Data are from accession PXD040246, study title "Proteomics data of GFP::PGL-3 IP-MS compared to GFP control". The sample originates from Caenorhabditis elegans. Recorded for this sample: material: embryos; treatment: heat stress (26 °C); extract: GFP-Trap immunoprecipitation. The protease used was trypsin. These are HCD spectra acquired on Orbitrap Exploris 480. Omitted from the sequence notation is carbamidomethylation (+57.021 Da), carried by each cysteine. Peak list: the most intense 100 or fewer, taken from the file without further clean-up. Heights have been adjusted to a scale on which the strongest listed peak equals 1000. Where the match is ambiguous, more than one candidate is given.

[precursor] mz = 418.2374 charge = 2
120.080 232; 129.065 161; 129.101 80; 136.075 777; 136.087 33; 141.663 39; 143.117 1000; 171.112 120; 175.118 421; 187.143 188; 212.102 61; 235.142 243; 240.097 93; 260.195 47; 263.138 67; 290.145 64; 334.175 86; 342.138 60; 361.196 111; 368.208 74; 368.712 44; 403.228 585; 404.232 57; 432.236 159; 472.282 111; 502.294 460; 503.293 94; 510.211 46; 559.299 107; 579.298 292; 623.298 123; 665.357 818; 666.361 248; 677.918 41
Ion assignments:
  175.118 y1
  290.145 y2
  403.228 y3
  502.294 y4
  665.357 y5
  171.112 b2
  334.175 b3
  143.117 a2
  235.142 int. YV-CO
  263.138 int. YV
  136.075 imm Y
  404.232 y3 iso1
  503.293 y4 iso1
  666.361 y5 iso1
Peptide call: GIYVIDR
Confidence in the match: 0.98
Mods: none
Calculated mass: 834.4600 Da
Share of listed intensity explained: 71%
Backbone bonds with an ion: 5 of 6
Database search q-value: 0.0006
Order not shown by the fragments: G1-I2